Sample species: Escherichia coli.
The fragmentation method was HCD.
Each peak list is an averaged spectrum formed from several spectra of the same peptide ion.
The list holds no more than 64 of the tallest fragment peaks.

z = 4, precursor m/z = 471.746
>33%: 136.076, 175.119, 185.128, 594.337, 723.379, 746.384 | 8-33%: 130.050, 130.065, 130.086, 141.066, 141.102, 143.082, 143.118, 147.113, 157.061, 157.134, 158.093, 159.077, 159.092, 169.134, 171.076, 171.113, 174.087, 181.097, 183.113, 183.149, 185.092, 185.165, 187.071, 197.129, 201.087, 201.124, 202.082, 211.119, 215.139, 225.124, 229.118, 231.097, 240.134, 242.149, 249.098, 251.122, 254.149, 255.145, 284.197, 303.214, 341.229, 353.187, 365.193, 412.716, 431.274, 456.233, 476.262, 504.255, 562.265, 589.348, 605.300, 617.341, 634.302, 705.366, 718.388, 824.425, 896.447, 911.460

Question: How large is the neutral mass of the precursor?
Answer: Computed: 1882.955 Da. Method: (m/z − 1.00728) × 4.

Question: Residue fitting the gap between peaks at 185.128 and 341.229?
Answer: The spacing of 156.101 matches arginine (R), whose residue mass is 156.101.

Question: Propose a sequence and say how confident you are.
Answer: LARFEELNSTEYQKR (near certain)

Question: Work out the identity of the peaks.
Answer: 136.076 [imm(Y)], 157.134 [a2], 158.093 [y1-NH3], 174.087 [internal-NS-CO], 175.119 [y1], 185.128 [b2], 202.082 [internal-NS], 231.097 [internal-TE], 303.214 [y2], 341.229 [b3], 353.187 [y5-H2O++], 412.716 [y6++], 431.274 [y3], 456.233 [y7++], 504.255 [internal-ARFE], 562.265 [internal-RFEE], 589.348 [a5], 594.337 [y4], 617.341 [b5], 705.366 [y5-H2O], 718.388 [a6], 723.379 [y5], 746.384 [b6], 824.425 [y6], 911.460 [y7]

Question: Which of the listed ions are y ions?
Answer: y1, y2, y3, y4, y5, y6 and y7.

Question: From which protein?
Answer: Energy-dependent translational throttle protein EttA (ettA, P0A9W3), residues 291 to 305.